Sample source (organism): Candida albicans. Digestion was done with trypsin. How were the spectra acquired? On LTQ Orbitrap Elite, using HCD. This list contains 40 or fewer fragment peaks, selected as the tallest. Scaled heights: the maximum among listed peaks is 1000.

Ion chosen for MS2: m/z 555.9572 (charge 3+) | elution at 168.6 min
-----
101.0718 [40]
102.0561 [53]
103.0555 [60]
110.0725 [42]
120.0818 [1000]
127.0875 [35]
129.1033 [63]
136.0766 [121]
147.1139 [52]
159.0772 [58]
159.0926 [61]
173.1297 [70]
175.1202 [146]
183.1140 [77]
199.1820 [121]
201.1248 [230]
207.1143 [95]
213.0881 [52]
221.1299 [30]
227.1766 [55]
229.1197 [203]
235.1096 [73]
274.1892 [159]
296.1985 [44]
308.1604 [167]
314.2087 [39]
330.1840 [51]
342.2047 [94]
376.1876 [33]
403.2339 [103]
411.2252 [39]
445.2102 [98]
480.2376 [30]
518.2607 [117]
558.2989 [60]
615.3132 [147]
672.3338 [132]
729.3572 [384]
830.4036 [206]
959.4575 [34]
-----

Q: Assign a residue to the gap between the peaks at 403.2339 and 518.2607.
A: For a gap of 115.0268, the match is aspartate (D), with residue mass 115.0269.

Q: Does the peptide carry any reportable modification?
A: No reportable modification.

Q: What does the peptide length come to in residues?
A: It has 15 residues.

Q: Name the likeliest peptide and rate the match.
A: LDLISFFTGGPDEVR [0.99]

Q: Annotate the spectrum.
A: 102.0561 (E immonium), 120.0818 (F immonium), 159.0772 (internal TG), 175.1202 (y1), 199.1820 (internal LI-CO), 201.1248 (a2), 207.1143 (internal SF-CO), 213.0881 (internal PD), 227.1766 (internal LI), 229.1197 (b2), 235.1096 (internal SF), 274.1892 (y2), 308.1604 (y5++), 314.2087 (a3), 342.2047 (b3), 403.2339 (y3), 480.2376 (y9-H2O++), 518.2607 (y4), 615.3132 (y5), 672.3338 (y6), 729.3572 (y7), 830.4036 (y8), 959.4575 (y9-H2O)

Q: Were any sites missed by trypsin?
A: Count: 0.